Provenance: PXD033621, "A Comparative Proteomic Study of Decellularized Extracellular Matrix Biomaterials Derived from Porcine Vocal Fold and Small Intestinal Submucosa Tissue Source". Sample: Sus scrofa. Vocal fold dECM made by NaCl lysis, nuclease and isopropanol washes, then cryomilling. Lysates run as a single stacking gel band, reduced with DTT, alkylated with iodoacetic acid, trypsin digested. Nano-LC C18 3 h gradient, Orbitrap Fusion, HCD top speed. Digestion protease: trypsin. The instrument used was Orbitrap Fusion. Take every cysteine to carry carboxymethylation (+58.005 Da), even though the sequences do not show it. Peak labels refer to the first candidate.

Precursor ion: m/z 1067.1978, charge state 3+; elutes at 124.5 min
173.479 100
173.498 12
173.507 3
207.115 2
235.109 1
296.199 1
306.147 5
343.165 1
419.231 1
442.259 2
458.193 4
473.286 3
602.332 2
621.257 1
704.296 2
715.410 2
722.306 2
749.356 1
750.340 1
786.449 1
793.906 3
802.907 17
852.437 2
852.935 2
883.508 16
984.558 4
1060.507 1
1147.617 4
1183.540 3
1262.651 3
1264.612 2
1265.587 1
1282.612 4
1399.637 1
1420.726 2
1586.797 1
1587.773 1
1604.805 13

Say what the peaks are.
473.29	y4
602.33	y5
715.41	y6
786.45	y7
883.51	y8
442.26	y8(2+)
984.56	y9
1147.62	y10
1262.65	y11
1420.73	y13
1604.81	y15
802.91	y15(2+)
852.44	y16(2+)
235.11	b2
306.15	b3
419.23	b4
750.34	b7
1183.54	b11
1282.61	b12
1586.80	y15-H2O
1587.77	y15-NH3
793.91	y15-H2O(2+)
1264.61	b12-H2O
1265.59	b12-NH3
207.12	a2
343.17	int(PSGT)
458.19	int(PSGTD)
621.26	int(PSGTDY)
852.94	y16(2+)+i

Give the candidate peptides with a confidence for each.
SFAIDDTGTFQVITVPSGTDYTPALEGLQR
Reliability: very high, 99%
Alternative assignments: none in contention

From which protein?
Collagen type VI alpha 6 chain (COL6A6, A0A4X1UYQ5), residues 1907 to 1936.

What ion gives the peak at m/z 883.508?
Peak m/z 883.508 -> y8: the last 8 residues (PALEGLQR), charge 1+.

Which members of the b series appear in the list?
b2, b3, b4, b7, b11 and b12.

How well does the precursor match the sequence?
The m/z calculates to 1067.1980, so the error is -0.2 ppm.